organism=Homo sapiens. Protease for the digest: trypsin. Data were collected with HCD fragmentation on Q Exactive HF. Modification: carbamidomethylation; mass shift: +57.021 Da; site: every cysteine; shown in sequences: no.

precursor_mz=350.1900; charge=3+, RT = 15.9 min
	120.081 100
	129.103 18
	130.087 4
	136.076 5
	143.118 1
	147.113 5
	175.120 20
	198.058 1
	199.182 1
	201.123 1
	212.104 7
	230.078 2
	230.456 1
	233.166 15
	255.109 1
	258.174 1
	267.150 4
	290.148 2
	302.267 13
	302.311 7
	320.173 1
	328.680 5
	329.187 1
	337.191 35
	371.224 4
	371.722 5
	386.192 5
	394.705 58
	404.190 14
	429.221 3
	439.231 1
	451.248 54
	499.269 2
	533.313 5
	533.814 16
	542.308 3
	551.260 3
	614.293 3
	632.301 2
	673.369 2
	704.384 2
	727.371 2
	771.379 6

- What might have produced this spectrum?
  FIDNLRDR [very strong]

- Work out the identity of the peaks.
  120.081: F immonium
394.705: y6++
451.248: y7++
337.191: y5++
175.120: y1+
233.166: a2+
771.379: y6-NH3+
386.192: y6-NH3++
328.680: y5-NH3++
542.308: y4-NH3+
429.221: y3-NH3+
230.078: int. DN
290.148: y2+

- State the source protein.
  Collagen alpha-1(VI) chain (COL6A1, P12109), residues 69 to 76; the same sequence is also encoded elsewhere (other genes: 1).

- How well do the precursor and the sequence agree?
  Against the calculated m/z of 350.1893, the error is +1.9 ppm.

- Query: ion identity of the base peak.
  That peak, m/z 120.081, is F immonium: the immonium ion of phenylalanine.

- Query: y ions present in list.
  y1, y2, y5, y6 and y7.